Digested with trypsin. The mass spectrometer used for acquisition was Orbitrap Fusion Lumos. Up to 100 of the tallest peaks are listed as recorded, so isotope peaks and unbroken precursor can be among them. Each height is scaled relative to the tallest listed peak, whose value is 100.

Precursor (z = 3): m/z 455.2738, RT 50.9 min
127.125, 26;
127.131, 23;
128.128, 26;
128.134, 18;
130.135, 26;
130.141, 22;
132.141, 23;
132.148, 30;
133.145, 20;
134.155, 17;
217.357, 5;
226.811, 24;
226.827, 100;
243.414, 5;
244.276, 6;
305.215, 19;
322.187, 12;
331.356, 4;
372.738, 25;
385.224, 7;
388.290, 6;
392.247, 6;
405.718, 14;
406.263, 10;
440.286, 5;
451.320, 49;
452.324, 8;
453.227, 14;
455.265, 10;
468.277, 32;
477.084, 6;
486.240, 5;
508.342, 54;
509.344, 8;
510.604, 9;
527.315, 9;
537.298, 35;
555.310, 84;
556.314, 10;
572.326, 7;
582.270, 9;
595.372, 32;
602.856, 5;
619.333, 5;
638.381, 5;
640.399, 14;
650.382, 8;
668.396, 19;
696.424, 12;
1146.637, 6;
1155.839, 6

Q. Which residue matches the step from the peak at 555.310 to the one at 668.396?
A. The gap equals 113.086 and corresponds to leucine or isoleucine (L/I), which has a residue mass of 113.084.

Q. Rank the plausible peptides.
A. [+304.2071]-YSITSGK[+304.2071] (very strong, 99%)

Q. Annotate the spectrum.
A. reporter 127.125, reporter 127.131, reporter 128.128, reporter 128.134, reporter 130.135, reporter 130.141, reporter 132.141, reporter 132.148, reporter 133.145, reporter 134.155, cleaved tag 305.215, a1 440.286, y1 451.320, y1 isotope 452.324, b1 468.277, y2 508.342, y2 isotope 509.344, a2 527.315, b2-H2O 537.298, b2 555.310, b2 isotope 556.314, y3 595.372, a3 640.399, b3-H2O 650.382, b3 668.396, y4 696.424

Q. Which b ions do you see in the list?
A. b1, b2 and b3.

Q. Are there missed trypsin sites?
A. None.

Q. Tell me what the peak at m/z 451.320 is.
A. m/z 451.320, ion y1, the last residue (K), charge 1+.